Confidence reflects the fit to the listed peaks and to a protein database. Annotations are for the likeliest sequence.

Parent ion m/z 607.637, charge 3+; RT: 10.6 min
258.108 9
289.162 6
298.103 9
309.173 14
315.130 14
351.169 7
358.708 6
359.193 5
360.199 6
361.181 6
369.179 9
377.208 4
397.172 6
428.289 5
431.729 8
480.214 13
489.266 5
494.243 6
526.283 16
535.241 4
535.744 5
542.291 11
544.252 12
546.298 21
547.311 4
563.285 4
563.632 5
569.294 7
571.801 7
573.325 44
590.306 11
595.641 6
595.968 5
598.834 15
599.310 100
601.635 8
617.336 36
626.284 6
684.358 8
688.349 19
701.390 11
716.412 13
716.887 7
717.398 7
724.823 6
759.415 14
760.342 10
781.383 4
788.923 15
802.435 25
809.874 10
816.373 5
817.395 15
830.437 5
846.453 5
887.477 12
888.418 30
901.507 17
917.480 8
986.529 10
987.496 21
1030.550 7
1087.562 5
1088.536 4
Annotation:
| m/z | ion |
|---|---|
| 361.181 | y3+ |
| 546.298 | y5+ |
| 617.336 | y6+ |
| 309.173 | y6++ |
| 716.412 | y7+ |
| 358.708 | y7++ |
| 716.887 | y14++ |
| 788.923 | y16++ |
| 526.283 | y16+++ |
| 569.294 | y17+++ |
| 816.373 | b8+ |
| 544.252 | b11-H2O++ |
| 601.635 | prec-H2O+++ |
First choice: DEGSGKELSTTVAGKGER (confidence 0.90)
Modifications: none; Elemental formula: C73H125N23O31; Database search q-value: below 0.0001
Probable second peptide in the scan: QGEVTQPVETK (2+), giving b3+ 315.130, y5+ 573.325, y7+ 802.435, y10+ 1087.562

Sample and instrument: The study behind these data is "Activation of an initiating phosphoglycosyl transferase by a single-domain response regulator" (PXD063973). The origin of the sample is Myxococcus xanthus DK 1622. Recorded for this sample: strain: DK1622 background; material: cells. The proteins had been digested by trypsin. The instrument was Orbitrap Exploris 480, and the fragmentation method was HCD.